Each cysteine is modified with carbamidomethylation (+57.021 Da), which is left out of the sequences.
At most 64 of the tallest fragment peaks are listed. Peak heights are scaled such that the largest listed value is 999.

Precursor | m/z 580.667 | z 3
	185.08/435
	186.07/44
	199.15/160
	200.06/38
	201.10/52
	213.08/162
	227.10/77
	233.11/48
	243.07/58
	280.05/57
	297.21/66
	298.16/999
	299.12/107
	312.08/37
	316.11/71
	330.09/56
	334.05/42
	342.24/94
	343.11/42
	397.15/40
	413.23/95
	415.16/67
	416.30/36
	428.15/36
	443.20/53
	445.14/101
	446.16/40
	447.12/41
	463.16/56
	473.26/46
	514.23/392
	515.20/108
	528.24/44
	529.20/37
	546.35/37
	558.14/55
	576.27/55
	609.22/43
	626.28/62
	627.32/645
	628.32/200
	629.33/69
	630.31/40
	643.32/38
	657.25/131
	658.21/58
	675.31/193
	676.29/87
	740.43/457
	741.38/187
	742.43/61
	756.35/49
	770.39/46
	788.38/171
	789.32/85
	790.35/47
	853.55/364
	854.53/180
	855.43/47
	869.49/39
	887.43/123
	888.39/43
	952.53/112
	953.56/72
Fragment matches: y1 = 185.08; b2 = 213.08; y2 = 298.16; b3 = 342.24; y3 = 413.23; a4 = 445.14; b4 = 473.26; y4 = 514.23; y4 iso1 = 515.20; y5 = 627.32; y5 iso1 = 628.32; b6-H2O = 657.25; b6-H2O iso1 = 658.21; b6 = 675.31; b6 iso1 = 676.29; y6 = 740.43; y6 iso1 = 741.38; b7-H2O = 770.39; b7 = 788.38; b7 iso1 = 789.32; y7 = 853.55; y7 iso1 = 854.53; b8 = 887.43; b8 iso1 = 888.39; y8 = 952.53; y8 iso1 = 953.56
Top candidate: VLEMSDIVLLITDIR[Label:13C(6)15N(4)], 99%
Chemical formula: C71[13C]6H136N14[15N]4O24S; Theoretical neutral mass: 1738.9778 Da; Matched intensity: 73%; Bond coverage: 12 of 14; Species: Homo sapiens

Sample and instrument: The sample analysed here came from Homo sapiens. Instrument of acquisition: Orbitrap Fusion. Fragment m/z values are accurate only to about 0.5.